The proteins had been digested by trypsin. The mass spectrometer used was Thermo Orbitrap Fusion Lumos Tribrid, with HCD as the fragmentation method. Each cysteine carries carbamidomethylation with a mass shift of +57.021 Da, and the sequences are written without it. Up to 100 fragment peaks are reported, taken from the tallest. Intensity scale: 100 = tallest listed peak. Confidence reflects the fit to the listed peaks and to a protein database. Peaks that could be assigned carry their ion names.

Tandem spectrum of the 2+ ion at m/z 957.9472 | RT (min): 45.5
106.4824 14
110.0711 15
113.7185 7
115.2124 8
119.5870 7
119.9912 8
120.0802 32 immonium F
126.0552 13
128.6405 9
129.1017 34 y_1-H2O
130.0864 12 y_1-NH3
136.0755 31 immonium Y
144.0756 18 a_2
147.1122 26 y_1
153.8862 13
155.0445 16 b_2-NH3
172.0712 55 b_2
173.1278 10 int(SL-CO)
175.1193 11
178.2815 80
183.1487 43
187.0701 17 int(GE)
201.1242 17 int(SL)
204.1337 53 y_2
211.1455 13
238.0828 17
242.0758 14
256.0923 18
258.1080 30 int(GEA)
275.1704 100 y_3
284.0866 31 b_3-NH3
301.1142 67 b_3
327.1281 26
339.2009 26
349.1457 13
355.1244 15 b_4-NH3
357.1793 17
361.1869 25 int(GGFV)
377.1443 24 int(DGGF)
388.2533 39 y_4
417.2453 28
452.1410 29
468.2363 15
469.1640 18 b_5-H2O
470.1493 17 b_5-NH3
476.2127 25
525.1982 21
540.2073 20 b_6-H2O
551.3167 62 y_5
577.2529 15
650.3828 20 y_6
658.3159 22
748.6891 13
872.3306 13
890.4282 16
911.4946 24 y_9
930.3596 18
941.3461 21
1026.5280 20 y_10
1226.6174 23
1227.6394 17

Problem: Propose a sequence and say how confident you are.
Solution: NGEADAMSLDGGFVYIAGK (firm, 99%)

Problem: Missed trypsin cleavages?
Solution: No site was missed.